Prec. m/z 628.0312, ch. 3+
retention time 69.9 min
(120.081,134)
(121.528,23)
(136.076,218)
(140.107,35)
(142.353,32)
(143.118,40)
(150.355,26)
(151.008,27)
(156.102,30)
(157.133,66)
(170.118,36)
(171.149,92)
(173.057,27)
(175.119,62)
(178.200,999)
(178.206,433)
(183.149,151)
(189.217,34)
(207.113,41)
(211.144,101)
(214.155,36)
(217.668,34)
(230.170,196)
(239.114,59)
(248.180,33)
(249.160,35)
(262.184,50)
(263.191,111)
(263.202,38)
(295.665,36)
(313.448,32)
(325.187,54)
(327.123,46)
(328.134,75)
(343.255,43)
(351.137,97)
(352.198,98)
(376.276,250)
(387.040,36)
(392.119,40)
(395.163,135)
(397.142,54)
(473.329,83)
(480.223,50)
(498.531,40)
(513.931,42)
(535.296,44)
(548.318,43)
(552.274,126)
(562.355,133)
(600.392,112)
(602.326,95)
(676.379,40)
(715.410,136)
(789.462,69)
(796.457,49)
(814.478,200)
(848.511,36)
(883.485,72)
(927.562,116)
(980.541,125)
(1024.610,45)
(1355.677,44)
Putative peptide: THLPVQLLPSSFWK(+229.16) - very high, 99%
Molecular formula: C88[13C]4H141N20[15N]O21
Calculated monoisotopic mass: 1881.0715 Da
Precursor mass error: +0.1 ppm
Share of listed intensity explained: 21%
Backbone bonds with an ion: 10 of 13
Protein match: Sulfotransferase 1 family member D1 (Sult1d1, Q3UZZ6)
Location: 107-120
Observed mass: 1881.072 Da
Assignments: 120.081: imm. F, 230.170: whole tag, 239.114: b2, 352.198: b3, 376.276: y1, 548.318: b5, 562.355: y2, 676.379: b6, 789.462: b7, 796.457: y4, 883.485: y5, 980.541: y6

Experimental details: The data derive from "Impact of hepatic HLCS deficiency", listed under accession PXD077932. organism=Mus musculus. Recorded for this sample: run type: fraction series; material: liver; genotype: Hlcs floxed; time: 24 h fasted; tmt mix: eGFP-injected control and iCre-injected Hlcs liver knockout; fraction: 22. The peptides come from proteins digested with trypsin. Mass spectrometer: Orbitrap Fusion Lumos. Fragmentation method: HCD.